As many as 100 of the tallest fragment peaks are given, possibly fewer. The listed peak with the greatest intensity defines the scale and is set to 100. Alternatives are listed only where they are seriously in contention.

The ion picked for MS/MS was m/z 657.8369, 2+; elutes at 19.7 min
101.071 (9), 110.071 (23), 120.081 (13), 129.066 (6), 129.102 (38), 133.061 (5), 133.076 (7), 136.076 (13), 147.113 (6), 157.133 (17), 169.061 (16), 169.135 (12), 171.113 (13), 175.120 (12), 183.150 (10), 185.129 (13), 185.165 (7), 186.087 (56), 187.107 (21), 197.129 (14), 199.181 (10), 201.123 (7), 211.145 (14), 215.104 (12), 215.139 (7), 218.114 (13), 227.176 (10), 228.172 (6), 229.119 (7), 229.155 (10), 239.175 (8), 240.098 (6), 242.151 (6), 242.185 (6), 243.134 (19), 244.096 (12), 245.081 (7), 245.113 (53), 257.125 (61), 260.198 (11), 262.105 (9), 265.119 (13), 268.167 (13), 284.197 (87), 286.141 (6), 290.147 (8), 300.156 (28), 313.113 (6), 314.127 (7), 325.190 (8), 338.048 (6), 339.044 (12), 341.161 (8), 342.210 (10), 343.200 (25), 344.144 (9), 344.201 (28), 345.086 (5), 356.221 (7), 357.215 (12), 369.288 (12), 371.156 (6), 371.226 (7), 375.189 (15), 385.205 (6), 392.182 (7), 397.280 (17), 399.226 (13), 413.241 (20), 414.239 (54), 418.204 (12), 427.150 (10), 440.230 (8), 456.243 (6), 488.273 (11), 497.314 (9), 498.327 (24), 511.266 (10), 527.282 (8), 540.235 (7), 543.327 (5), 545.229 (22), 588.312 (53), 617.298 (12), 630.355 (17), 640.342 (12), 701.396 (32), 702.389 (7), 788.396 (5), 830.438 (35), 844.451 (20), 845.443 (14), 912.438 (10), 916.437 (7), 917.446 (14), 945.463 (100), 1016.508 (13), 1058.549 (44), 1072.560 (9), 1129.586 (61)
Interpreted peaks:
101.071	immonium Q
169.061	b(2)-NH3+
175.120	y(1)+
186.087	b(2)+
240.098	b(3)-NH3+
257.125	b(3)+
284.197	LGI internal
290.147	y(2)+
300.156	AID internal
413.241	ELGI internal
418.204	y(3)+
588.312	y(5)+
701.396	y(6)+
830.438	y(7)+
945.463	y(8)+
1058.549	y(9)+
1129.586	y(10)+
First choice: GQAIDELGIQDR (0.99)
PTMs: none | Monoisotopic mass: 1313.6575 Da | Precursor error: +1.3 ppm | Intensity explained: 39% | Stretches of unproven order: G1-Q2, G8-I9

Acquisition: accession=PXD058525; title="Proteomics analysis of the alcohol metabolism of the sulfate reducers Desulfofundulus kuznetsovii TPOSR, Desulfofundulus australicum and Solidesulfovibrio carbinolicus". Sample conditions: organism: Desulfofundulus kuznetsovii; strain: TPOSR; material: cells; genotype: wild type; treatment: electron donor: lactate (control); dose: 20 mM; time: mid-exponential phase; setting: 55 °C. Protease: trypsin. Tandem mass spectra were obtained on Orbitrap Exploris 480 by means of HCD fragmentation.